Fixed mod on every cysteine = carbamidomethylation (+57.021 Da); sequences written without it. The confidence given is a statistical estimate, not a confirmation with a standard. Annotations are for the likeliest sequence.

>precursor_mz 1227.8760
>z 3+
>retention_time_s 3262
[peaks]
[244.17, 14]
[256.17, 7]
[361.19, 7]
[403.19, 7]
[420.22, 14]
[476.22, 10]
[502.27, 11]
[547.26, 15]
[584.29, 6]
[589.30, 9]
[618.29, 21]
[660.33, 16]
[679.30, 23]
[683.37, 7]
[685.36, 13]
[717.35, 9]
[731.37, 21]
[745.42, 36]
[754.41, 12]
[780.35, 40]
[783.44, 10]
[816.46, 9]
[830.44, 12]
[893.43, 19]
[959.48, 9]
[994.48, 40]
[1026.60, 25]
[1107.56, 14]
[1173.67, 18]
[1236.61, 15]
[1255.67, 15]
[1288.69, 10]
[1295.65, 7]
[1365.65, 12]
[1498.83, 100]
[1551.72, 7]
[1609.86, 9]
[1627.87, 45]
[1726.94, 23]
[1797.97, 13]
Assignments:
* 420.22 = y4
* 679.30 = y7
* 780.35 = y8
* 893.43 = y9
* 994.48 = y10
* 1107.56 = y11
* 1236.61 = y12
* 1295.65 = b11
* 1365.65 = y13
* 1551.72 = y14
Putative peptide: GLIDYDTFKELCEQECEWEEITITGSDGSTR (high)
Molecular formula: C156H237N39O60S2; Theoretical neutral mass: 3680.6134 Da; Precursor mass error: -2.0 ppm; Explained intensity: 27%; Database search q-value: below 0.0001; Protein match: Desmoplakin (DSP, E1BKT9); Order not shown by the fragments: G1-L11, C12-E17, G25-D27, G28-R31

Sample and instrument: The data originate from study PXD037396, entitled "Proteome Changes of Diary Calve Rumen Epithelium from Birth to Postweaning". This sample is of Bos taurus origin. The sample: strain: Holstein; material: rumen epithelium. Protease used: trypsin. MS2 spectra: HCD, acquired on Q Exactive HF.